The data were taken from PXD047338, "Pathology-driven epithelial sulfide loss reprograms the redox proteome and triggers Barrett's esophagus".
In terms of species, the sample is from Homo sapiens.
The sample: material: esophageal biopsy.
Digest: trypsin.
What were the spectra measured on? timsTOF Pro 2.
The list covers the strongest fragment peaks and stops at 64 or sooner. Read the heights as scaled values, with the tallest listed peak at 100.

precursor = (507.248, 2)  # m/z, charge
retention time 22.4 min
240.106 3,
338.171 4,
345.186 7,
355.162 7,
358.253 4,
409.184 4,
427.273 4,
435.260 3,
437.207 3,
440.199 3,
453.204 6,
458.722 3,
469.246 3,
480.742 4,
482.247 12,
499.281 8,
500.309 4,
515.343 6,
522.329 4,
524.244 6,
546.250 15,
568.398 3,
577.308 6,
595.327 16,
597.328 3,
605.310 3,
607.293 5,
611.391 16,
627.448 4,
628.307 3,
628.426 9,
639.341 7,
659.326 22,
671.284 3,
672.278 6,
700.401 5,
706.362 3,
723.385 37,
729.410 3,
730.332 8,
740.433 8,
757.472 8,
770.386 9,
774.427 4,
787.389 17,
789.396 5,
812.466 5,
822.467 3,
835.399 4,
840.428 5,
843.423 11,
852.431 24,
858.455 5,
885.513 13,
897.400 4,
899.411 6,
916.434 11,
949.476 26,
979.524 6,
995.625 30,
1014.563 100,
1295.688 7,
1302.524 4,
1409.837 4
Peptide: PEQLHSM(+15.99)R (99%)
Modifications: oxidation on M7
Share of listed intensity explained: 22%
Bonds covered: 5 of 7
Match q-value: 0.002
Protein match: Cytochrome c oxidase assembly factor 3 homolog, mitochondrial (COA3, Q9Y2R0)
Position in protein: 32-39
Neutral mass: 1012.481 Da
Termini: one end was not made by the enzyme
Order not fixed by the main ion series: S6-R8
Assignments:
ion	m/z
y7-CH4SO	852.431
y5	659.326
y6	787.389
y4	546.250
y4-CH4SO	482.247
y7	916.434
b3	355.162
a5	577.308
y7-NH3	899.411
y3	409.184
y7^2+	458.722
b5	605.310